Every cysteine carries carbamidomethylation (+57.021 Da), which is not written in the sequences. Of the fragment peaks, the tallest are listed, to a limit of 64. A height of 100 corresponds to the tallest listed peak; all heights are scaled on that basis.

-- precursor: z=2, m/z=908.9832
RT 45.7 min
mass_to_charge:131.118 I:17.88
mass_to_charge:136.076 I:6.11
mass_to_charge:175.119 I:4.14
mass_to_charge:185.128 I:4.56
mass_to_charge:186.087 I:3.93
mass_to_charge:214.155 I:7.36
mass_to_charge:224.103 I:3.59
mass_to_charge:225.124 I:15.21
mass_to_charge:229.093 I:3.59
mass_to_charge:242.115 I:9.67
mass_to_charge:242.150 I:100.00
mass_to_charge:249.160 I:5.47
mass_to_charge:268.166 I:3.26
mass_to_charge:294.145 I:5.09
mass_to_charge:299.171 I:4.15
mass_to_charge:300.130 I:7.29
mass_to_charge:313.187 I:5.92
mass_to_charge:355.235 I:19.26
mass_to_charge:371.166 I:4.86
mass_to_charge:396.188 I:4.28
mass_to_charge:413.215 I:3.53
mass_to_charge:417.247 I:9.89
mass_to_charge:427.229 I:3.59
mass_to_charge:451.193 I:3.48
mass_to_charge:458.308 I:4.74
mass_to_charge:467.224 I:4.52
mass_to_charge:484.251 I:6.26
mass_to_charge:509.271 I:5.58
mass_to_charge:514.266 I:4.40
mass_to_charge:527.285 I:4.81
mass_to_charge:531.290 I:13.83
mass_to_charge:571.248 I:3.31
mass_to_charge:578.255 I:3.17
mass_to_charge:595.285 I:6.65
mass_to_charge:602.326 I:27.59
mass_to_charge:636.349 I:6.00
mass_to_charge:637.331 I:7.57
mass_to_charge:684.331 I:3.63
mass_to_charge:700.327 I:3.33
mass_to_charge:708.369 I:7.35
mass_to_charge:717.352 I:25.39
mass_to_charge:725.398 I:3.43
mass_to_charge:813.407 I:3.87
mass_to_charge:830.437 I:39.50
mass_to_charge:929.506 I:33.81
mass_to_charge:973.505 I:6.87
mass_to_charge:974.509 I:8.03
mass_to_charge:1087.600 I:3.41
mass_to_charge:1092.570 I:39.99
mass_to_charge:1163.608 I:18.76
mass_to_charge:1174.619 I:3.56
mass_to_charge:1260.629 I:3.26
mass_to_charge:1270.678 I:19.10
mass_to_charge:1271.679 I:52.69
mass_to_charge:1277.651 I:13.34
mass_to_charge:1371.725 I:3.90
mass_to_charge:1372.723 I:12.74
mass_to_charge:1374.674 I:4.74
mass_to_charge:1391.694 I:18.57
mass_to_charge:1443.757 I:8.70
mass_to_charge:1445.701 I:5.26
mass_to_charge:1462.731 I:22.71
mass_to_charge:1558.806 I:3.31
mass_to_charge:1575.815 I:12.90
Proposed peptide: LQIANNAYVLDANGNVK
Assignment confidence: 99%
Modifications: none
Monoisotopic mass: 1815.9479 Da
Cleavages seen: 12 of 16
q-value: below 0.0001
Species: Frankia alni
Neutral mass: 1815.952 Da
Annotated peaks: 417.247 (y4), 531.290 (y5), 602.326 (y6), 717.352 (y7), 830.437 (y8), 929.506 (y9), 1092.570 (y10), 1163.608 (y11), 1277.651 (y12), 1391.694 (y13), 1462.731 (y14), 1575.815 (y15), 242.150 (b2), 355.235 (b3), 725.398 (b7), 514.266 (y5-NH3), 700.327 (y7-NH3), 813.407 (y8-NH3), 1260.629 (y12-NH3), 1374.674 (y13-NH3), 1445.701 (y14-NH3), 225.124 (b2-NH3), 636.349 (b6-H2O), 637.331 (b6-NH3), 708.369 (b7-NH3), 214.155 (a2), 185.128 (int(IA)), 186.087 (int(AN)), 229.093 (int(NN)), 299.171 (int(IAN)), 300.130 (int(ANN)), 313.187 (int(QIA)), 371.166 (int(ANNA)), 413.215 (int(IANN)), 427.229 (int(QIAN)), 136.076 (imm Y)
Probably mixed in: GTTLATPSLGNTQDVALR, charge 2, m/z 907.98; its peaks: 175.119 (y1), 458.308 (y4), 973.505 (y9), 1270.678 (y12), 1371.725 (y13)

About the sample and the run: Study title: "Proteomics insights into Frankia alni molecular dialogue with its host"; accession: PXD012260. Sample from Frankia alni ACN14a. The sample: strain: ACN14a. The digestion used trypsin. Tandem mass spectra were obtained on Q Exactive.